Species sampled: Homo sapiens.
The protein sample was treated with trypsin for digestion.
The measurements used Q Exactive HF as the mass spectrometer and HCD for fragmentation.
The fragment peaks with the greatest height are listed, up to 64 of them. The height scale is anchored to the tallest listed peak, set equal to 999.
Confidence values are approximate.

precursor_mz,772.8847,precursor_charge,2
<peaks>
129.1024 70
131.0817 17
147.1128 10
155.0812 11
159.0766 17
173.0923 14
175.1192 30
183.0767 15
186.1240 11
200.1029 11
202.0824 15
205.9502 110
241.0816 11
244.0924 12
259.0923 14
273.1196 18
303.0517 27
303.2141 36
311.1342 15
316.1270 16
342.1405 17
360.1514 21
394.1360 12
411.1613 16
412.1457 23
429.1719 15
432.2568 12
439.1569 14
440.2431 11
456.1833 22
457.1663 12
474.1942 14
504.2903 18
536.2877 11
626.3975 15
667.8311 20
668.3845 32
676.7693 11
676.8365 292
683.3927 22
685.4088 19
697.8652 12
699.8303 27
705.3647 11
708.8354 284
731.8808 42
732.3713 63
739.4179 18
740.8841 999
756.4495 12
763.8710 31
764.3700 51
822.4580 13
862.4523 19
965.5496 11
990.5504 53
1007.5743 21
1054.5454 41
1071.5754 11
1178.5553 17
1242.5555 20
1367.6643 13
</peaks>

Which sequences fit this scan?
SANSNPAM(ox)APRERK
Probability correct: 98%

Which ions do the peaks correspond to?
129.1024: y1-H2O | 131.0817: a2 | 147.1128: y1 | 159.0766: b2 | 273.1196: b3 | 303.2141: y2 | 342.1405: b4-H2O | 360.1514: b4 | 432.2568: y3 | 456.1833: b5-H2O | 457.1663: b5-NH3 | 474.1942: b5 | 504.2903: y9-CH4SO^2 | 536.2877: y9^2 | 668.3845: y5-NH3 | 685.4088: y5 | 699.8303: b13^2 | 739.4179: y6-NH3 | 740.8841: p-CH4SO^2 | 756.4495: y6 | 764.3700: p-NH3^2 | 1007.5743: y9-CH4SO | 1054.5454: y9-NH3 | 1071.5754: y9 | 1178.5553: b12-CH4SO | 1242.5555: b12